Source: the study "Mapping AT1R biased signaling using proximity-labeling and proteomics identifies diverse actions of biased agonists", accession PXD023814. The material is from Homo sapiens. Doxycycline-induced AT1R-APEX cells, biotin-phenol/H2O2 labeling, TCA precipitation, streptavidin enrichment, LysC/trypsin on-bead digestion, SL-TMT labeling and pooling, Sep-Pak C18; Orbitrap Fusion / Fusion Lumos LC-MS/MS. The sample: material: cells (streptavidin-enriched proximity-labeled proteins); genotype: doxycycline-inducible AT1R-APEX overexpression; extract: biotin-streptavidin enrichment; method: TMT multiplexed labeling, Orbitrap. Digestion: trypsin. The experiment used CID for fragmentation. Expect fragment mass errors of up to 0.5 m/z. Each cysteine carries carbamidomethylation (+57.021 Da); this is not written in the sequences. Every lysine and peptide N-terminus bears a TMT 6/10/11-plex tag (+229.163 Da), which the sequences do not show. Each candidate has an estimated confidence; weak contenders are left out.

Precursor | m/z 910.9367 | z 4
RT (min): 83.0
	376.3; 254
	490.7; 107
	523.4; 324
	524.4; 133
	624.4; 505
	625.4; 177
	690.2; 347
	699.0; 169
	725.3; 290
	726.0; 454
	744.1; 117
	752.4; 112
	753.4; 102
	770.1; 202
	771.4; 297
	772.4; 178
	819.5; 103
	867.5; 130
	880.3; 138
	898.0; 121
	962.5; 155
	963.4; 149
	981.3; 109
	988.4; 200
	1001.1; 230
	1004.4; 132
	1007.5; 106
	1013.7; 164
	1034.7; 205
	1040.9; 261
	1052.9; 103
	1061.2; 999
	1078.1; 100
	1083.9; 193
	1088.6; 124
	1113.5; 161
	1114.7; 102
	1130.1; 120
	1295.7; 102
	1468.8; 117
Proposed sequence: DEYDDLSDLTAAQQETLSDWESQFTFK [0.90]
Theoretical neutral mass: 3639.7146 Da | Mass error: +0.8 ppm | Bond coverage: 10 of 26 | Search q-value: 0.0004 | Species: Homo sapiens
Marked peaks:
376.3: y1
490.7: b6++
523.4: y2
524.4: y2 13C
624.4: y3
625.4: y3 13C
699.0: b10++
752.4: b4 or y10++
770.1: b12++
771.4: y4
772.4: y4 13C
898.0: b14++
962.5: b15++ or b6-H2O
988.4: y14++
1295.7: b9